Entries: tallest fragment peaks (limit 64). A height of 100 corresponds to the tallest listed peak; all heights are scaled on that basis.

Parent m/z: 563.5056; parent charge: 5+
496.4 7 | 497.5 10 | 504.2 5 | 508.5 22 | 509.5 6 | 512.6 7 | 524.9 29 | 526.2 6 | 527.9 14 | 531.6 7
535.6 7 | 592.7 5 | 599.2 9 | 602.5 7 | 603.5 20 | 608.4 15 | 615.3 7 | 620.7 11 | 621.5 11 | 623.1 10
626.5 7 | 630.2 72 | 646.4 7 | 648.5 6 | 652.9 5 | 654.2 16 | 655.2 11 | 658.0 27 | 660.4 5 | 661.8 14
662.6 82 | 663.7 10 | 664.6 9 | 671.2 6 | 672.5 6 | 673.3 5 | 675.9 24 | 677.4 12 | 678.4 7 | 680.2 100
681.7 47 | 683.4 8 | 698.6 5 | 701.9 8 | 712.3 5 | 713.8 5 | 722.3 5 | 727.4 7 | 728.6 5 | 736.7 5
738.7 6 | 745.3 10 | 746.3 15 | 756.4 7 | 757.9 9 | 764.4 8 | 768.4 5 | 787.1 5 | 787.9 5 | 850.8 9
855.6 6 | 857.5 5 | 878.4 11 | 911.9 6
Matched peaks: 497.5: y(13) 3+ | 603.5: y(10) 2+ | 662.6: b(12) 2+ | 677.4: y(5) | 678.4: y(5) isotope | 681.7: y(12) 2+ | 712.3: b(7) | 745.3: y(13) 2+ | 764.4: y(6) | 850.8: y(15) 2+ | 878.4: y(7)
Match: PAGTKEQIEC(+57.02)PLKGVTLLNSPRYNK (very high)
Formula: C123H205N35O38S | Share of listed intensity explained: 26% | Cleavages seen: 8 of 24 | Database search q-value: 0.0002 | From protein: NAD-dependent malic enzyme (mae2, P40375) | Neutral mass: 2812.492 Da | Residues the ladder does not order: P1-Q7, I8-C10, P11-L12, G14-V15, T16-L18, P21-K25

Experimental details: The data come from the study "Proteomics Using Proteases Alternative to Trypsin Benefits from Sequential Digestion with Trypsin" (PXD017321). The sample under study is from Schizosaccharomyces pombe OY26. Recorded for this sample: strain: oy26; material: whole cell lysate; extract: in-gel digest with AspN. The digest was prepared with Asp-N. Spectra from LTQ Orbitrap Elite, fragmentation method CID. Fragment masses are of low resolution, good to about 0.5 m/z.